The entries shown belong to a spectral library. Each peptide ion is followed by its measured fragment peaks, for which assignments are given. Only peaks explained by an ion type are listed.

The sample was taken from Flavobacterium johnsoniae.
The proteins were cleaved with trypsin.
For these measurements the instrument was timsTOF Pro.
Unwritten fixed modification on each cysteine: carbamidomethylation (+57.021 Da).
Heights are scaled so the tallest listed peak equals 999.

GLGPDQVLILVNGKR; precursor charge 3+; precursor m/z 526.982
{360.2310, 71} = y3
{440.2180, 77} = b5
{474.2770, 745} = y4
{553.2980, 112} = internal PDQVL
{573.3410, 611} = y5
{627.8800, 442} = y11++
{667.8900, 58} = y12-NH3++
{686.4300, 839} = y6
{696.3950, 67} = y13-NH3++
{762.4070, 136} = b8-H2O
{799.5160, 691} = y7
{893.5040, 97} = b9
{912.6000, 453} = y8
{1011.6680, 167} = y9
{1237.7380, 206} = y11-NH3
{1408.8260, 999} = y13
Match confidence: 0.99